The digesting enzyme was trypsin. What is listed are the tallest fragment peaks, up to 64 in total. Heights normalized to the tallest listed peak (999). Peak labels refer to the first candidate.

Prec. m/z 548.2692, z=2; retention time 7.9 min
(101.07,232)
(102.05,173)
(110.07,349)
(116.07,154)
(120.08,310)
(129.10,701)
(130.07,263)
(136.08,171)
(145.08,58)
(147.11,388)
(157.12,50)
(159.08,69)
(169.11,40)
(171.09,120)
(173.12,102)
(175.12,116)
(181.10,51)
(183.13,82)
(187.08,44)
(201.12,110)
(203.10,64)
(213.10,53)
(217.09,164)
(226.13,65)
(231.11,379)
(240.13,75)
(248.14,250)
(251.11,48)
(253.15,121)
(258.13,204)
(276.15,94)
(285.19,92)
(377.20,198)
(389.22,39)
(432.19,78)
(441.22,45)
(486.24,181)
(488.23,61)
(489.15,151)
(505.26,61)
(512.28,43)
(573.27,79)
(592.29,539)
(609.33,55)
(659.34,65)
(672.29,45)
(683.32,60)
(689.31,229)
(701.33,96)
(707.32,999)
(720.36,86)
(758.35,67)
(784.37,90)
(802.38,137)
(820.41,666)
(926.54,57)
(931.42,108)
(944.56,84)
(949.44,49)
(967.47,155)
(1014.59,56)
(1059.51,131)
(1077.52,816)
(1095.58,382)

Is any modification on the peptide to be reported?
No reportable modification.

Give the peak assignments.
377.20 -> y3 +TEK, 505.26 -> y4 +Q, 592.29 -> y5 +S, 707.32 -> y6 +D, 820.41 -> y7 +L, 967.47 -> y8 +F, 389.22 -> b3 +QFL, 488.23 -> y4-NH3, 689.31 -> y6-H2O, 486.24 -> b4-H2O, 701.33 -> b6-H2O, 931.42 -> b8-H2O, 101.07 -> a1, 248.14 -> a2, 120.08 -> imm. F

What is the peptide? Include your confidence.
QFLDSQTEK
Reliability: very high
Not ruled out: -

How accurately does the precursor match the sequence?
m/z calculated: 548.2695. Resulting error: -0.5 ppm.

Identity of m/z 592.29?
m/z 592.29 is identified as y5, representing the last 5 residues (SQTEK), charge 1+.

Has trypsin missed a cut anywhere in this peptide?
Zero missed sites.

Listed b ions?
b3.